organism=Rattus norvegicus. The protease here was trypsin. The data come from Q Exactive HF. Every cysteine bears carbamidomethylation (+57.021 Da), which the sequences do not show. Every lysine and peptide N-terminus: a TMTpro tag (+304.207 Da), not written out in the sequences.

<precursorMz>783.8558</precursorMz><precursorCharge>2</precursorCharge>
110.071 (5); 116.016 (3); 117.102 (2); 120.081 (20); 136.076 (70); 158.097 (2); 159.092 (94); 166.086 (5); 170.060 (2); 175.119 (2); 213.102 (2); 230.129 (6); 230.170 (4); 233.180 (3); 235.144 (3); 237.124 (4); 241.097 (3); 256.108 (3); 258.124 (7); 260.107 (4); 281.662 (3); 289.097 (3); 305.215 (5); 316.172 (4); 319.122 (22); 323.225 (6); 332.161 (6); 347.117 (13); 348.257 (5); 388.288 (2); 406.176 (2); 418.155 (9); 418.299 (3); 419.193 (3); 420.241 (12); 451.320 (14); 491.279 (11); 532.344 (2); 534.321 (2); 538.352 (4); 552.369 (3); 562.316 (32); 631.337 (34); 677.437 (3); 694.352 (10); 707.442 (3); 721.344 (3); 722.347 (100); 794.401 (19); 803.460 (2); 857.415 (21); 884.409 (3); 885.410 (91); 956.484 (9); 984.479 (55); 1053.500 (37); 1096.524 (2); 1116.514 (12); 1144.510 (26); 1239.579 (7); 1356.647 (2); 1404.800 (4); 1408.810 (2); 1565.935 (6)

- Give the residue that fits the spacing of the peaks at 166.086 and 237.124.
  The difference is 71.038, which corresponds to alanine (A), residue mass 71.037.

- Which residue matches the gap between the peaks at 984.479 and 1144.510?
  The gap is 160.031, which matches cysteine (C) with carbamidomethylation, residue mass 160.031.

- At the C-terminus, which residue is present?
  The residue is phenylalanine (F).

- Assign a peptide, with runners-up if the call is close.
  {"DAACYVCWAF": "99%"}

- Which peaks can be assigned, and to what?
  120.081  immonium F
136.076  immonium Y
159.092  immonium W
166.086  y1
230.129  int. WA-CO
237.124  y2
258.124  int. WA
260.107  int. VC
305.215  intact tag
319.122  int. CW-CO
347.117  int. CW
418.155  int. CWA
420.241  b1
491.279  b2
534.321  a3
562.316  b3
694.352  a4
722.347  b4
857.415  a5
885.410  b5
956.484  a6
984.479  b6
1116.514  a7
1144.510  b7

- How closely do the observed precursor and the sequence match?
  The error is +0.2 ppm, given a calculated m/z of 783.8557.

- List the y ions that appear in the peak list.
  y1 and y2.

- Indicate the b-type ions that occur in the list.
  b1, b2, b3, b4, b5, b6 and b7.

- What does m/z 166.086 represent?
  Ion y1 is the peak at m/z 166.086: the last residue (F), charge 1+.